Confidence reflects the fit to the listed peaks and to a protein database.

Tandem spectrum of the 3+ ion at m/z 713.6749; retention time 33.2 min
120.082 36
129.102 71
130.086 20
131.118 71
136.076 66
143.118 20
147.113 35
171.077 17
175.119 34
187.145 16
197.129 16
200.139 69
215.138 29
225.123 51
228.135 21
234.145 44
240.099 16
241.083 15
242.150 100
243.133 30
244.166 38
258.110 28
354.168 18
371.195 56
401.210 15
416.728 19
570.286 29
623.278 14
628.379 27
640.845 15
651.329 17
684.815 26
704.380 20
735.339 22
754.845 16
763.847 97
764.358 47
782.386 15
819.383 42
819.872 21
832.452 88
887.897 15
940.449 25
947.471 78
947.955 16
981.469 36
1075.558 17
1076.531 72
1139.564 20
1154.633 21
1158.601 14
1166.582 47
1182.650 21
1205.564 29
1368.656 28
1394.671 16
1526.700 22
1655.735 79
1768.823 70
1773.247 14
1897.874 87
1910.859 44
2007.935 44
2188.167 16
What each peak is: {"129.102": "y1-H2O", "130.086": "y1-NH3", "136.076": "immonium Y", "147.113": "y1", "215.138": "EL-CO internal", "225.123": "b2-NH3", "234.145": "y2", "240.099": "QE-H2O internal", "242.150": "b2", "243.133": "EL internal", "258.110": "QE internal", "354.168": "b3-NH3", "371.195": "b3", "416.728": "y7^2", "684.815": "y11^2", "735.339": "y12^2", "754.845": "y13-H2O^2", "763.847": "y13^2", "819.872": "y14-NH3^2", "832.452": "y7", "947.471": "y8", "1076.531": "y9", "1205.564": "y10", "1526.700": "y13", "1655.735": "y14", "1768.823": "y15", "1897.874": "y16", "2007.935": "y17-H2O"}
Best hit: LQELEGTYEEN[+0.9840]ERALESK (prob. 0.99)
Modified residues: deamidation on N11
Chemical formula: C90H143N23O37
Monoisotopic mass: 2138.0015 Da
Precursor mass error: +0.6 ppm
Share of listed intensity explained: 59%
Cleavages seen: 12 of 17
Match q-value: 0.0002
Protein: Laminin subunit beta-2 (LAMB2, P55268)
Position in protein: 1752-1769
Neutral mass: 2138.003 Da
Stretches of unproven order: L1-Q2, E12-E16

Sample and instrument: Species: Homo sapiens. Sample details: material: laser-microdissected glomeruli (FFPE kidney biopsy). Peptides were generated by digestion with trypsin.